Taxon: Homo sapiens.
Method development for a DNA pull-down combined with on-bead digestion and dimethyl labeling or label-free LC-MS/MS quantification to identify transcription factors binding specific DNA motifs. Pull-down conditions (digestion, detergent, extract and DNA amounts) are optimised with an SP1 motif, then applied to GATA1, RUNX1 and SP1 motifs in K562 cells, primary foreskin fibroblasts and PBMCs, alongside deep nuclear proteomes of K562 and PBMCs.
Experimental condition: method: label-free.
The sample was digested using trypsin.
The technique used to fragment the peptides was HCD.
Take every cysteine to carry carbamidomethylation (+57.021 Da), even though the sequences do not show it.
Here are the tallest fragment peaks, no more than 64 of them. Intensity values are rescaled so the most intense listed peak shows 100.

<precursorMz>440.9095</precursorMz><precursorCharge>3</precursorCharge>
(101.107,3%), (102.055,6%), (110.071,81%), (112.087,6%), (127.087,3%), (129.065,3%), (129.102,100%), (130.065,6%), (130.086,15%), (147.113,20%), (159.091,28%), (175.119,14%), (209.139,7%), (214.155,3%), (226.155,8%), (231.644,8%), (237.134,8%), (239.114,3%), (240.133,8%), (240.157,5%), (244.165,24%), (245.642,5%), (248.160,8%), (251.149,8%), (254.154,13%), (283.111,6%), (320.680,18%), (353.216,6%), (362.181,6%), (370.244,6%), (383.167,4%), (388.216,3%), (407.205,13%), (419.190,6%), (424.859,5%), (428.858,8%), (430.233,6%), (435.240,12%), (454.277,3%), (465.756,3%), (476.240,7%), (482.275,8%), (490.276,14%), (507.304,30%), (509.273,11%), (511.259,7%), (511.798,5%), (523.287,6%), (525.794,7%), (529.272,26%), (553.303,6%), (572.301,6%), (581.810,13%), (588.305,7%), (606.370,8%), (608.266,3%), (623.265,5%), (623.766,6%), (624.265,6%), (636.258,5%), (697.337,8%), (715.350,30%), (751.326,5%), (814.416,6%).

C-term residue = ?
Lysine, symbol K.

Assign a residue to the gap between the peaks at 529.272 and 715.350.
Taking the difference yields 186.078, in agreement with tryptophan (W), residue mass 186.079.

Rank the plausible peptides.
KQIHVWSGHTK [0.99]

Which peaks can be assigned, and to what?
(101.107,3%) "a1", (102.055,6%) "?", (110.071,81%) "H immonium", (112.087,6%) "?", (127.087,3%) "?", (129.065,3%) "?", (129.102,100%) "y1-18", (130.065,6%) "?", (130.086,15%) "y1-17", (147.113,20%) "y1", (159.091,28%) "W immonium", (175.119,14%) "?", (209.139,7%) "int. HV-28", (214.155,3%) "?", (226.155,8%) "?", (231.644,8%) "?", (237.134,8%) "int. HV", (239.114,3%) "int. HT", (240.133,8%) "b2-17", (240.157,5%) "?", (244.165,24%) "?", (245.642,5%) "b4-17^2+", (248.160,8%) "y2", (251.149,8%) "int. IH", (254.154,13%) "b4^2+", (283.111,6%) "?", (320.680,18%) "?", (353.216,6%) "b3-17", (362.181,6%) "?", (370.244,6%) "b3", (383.167,4%) "int. SGHT", (388.216,3%) "b6-17^2+", (407.205,13%) "?", (419.190,6%) "?", (424.859,5%) "?", (428.858,8%) "?", (430.233,6%) "?", (435.240,12%) "?", (454.277,3%) "?", (465.756,3%) "?", (476.240,7%) "y8^2+", (482.275,8%) "?", (490.276,14%) "b4-17", (507.304,30%) "b4", (509.273,11%) "?", (511.259,7%) "y5-18", (511.798,5%) "?", (523.287,6%) "?", (525.794,7%) "?", (529.272,26%) "y5", (553.303,6%) "?", (572.301,6%) "?", (581.810,13%) "?", (588.305,7%) "y10-17^2+", (606.370,8%) "b5", (608.266,3%) "?", (623.265,5%) "?", (623.766,6%) "?", (624.265,6%) "?", (636.258,5%) "?", (697.337,8%) "y6-18", (715.350,30%) "y6", (751.326,5%) "?", (814.416,6%) "y7".